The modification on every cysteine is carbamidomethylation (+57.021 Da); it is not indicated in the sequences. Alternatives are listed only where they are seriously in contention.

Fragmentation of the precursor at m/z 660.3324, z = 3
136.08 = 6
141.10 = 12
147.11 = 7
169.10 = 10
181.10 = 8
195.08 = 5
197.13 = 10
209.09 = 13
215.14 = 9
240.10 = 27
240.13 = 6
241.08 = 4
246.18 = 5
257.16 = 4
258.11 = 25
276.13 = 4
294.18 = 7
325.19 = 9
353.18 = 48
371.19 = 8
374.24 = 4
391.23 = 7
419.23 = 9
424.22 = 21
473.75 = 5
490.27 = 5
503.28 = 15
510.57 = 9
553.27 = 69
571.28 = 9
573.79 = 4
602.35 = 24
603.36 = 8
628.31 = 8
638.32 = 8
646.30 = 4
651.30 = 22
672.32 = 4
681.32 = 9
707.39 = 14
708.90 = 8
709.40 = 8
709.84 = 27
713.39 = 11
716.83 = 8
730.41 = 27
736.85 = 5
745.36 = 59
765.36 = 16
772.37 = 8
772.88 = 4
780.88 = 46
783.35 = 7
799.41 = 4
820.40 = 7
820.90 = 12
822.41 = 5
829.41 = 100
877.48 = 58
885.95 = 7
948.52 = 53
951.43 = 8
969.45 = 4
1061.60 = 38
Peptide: (-17.03)-QPIPAAYNRYDQERFK - near certain
Elemental formula: C90H131N25O26 | Calculated mass: 1977.9697 Da | Cleavages seen: 12 of 15 | Protein's organism: Homo sapiens | Measured neutral mass: 1977.975 Da
Ion assignments:
136.08 = 6 imm. Y
141.10 = 12 unassigned
147.11 = 7 y1
169.10 = 10 unassigned
181.10 = 8 a2
195.08 = 5 unassigned
197.13 = 10 unassigned
209.09 = 13 b2
215.14 = 9 unassigned
240.10 = 27 unassigned
240.13 = 6 int. PAA
241.08 = 4 unassigned
246.18 = 5 unassigned
257.16 = 4 unassigned
258.11 = 25 unassigned
276.13 = 4 unassigned
294.18 = 7 y2
325.19 = 9 unassigned
353.18 = 48 unassigned
371.19 = 8 unassigned
374.24 = 4 unassigned
391.23 = 7 a4
419.23 = 9 b4
424.22 = 21 unassigned
473.75 = 5 unassigned
490.27 = 5 b5
503.28 = 15 unassigned
510.57 = 9 unassigned
553.27 = 69 y13^3
571.28 = 9 y8^2
573.79 = 4 unassigned
602.35 = 24 unassigned
603.36 = 8 unassigned
628.31 = 8 y9^2
638.32 = 8 unassigned
646.30 = 4 unassigned
651.30 = 22 unassigned
672.32 = 4 unassigned
681.32 = 9 unassigned
707.39 = 14 y5
708.90 = 8 unassigned
709.40 = 8 unassigned
709.84 = 27 y10^2
713.39 = 11 unassigned
716.83 = 8 unassigned
730.41 = 27 unassigned
736.85 = 5 y11-NH3^2
745.36 = 59 y11^2
765.36 = 16 b13^2
772.37 = 8 y12-NH3^2
772.88 = 4 unassigned
780.88 = 46 y12^2
783.35 = 7 unassigned
799.41 = 4 unassigned
820.40 = 7 b8-H2O
820.90 = 12 y13-NH3^2
822.41 = 5 y6
829.41 = 100 y13^2
877.48 = 58 unassigned
885.95 = 7 y14^2
948.52 = 53 unassigned
951.43 = 8 unassigned
969.45 = 4 unassigned
1061.60 = 38 unassigned

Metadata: The biological source of the sample is Homo sapiens. Conditions of this sample: strain: U2OS; treatment: hydroxyurea; time: 2 h; extract: His10-SUMO-2 conjugate purification (denaturing). The proteins had been digested by trypsin. Precursor fragmentation: HCD.